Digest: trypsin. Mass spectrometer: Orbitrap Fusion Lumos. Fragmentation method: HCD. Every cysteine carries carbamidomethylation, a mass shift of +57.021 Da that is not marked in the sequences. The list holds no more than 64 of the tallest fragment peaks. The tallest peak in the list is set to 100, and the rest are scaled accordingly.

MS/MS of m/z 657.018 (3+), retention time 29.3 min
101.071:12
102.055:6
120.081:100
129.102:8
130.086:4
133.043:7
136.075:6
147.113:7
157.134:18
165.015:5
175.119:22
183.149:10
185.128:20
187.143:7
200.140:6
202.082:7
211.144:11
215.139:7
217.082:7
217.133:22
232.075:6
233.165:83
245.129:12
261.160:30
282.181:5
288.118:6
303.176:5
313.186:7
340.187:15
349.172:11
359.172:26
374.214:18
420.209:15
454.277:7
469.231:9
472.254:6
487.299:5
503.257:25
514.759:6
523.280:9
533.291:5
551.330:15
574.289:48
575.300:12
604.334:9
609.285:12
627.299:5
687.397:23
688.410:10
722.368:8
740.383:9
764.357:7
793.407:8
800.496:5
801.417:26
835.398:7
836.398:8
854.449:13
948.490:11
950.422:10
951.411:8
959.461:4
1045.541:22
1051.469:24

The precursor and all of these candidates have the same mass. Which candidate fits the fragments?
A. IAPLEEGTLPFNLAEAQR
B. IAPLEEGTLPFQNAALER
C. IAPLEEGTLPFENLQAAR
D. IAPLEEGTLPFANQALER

Choice A, IAPLEEGTLPFNLAEAQR. b and y ions matched to peaks: 11 for A, 7 for B, 7 for C and 7 for D.

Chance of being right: 99%
What each peak is: F immonium 120.081, y5 574.289, internal PFN 359.172, y7 801.417, y4 503.257, y9 1045.541, y1 175.119, b2 185.128, y3 374.214, a2 157.134, internal PLE 340.187, Q immonium 101.071, y8 948.490, internal PLEE 469.231, y9^2+ 523.280, b8-H2O 793.407, internal LPFN 472.254, E immonium 102.055, y9-NH3^2+ 514.759, internal EGT 288.118, internal PLEEGT 627.299, b3 282.181, y2 303.176